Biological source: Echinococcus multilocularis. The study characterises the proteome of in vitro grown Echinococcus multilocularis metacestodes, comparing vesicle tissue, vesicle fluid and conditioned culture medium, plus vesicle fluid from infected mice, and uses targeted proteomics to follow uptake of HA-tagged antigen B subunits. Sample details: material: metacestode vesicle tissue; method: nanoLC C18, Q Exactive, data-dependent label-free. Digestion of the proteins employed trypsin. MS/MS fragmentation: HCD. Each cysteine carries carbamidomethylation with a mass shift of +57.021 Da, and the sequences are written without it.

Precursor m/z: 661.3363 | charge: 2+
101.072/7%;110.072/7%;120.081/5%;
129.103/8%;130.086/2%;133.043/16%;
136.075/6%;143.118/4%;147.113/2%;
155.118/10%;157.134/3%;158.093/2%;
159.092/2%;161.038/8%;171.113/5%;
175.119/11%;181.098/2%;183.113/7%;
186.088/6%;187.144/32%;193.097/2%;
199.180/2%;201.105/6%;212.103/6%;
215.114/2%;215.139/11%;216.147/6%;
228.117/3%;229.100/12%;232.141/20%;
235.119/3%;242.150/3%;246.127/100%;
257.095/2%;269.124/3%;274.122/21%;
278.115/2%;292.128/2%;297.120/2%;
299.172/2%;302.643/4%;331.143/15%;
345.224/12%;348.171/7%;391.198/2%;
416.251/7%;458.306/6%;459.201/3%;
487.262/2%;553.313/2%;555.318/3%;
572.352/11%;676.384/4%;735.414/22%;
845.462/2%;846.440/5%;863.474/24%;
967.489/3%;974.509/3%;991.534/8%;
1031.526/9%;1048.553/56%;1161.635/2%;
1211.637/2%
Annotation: 175.119 = y1 +R, 232.141 = y2 +G, 345.224 = y3 +L, 458.306 = y4 +L, 572.352 = y5 +N, 735.414 = y6 +Y, 863.474 = y7 +Q, 991.534 = y8 +Q, 1048.553 = y9 +G, 1161.635 = y10 +L, 274.122 = b2 +CL, 331.143 = b3 +G, 459.201 = b4 +Q, 158.093 = y1-NH3, 215.114 = y2-NH3, 846.440 = y7-NH3, 974.509 = y8-NH3, 1031.526 = y9-NH3, 133.043 = a1, 246.127 = a2, 143.118 = internal LG-CO, 171.113 = internal LG, 186.088 = internal GQ, 278.115 = internal YN, 292.128 = internal QY, 299.172 = internal LGQ, 391.198 = internal YNL, 101.072 = imm. Q, 136.075 = imm. Y
Leading candidate: CLGQQYNLLGR
Match probability: 99%
PTMs: only the fixed ones
Error: -2.1 ppm
Bonds covered: 10 of 10
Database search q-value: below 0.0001
Neutral mass: 1320.658 Da
Order taken from the database: none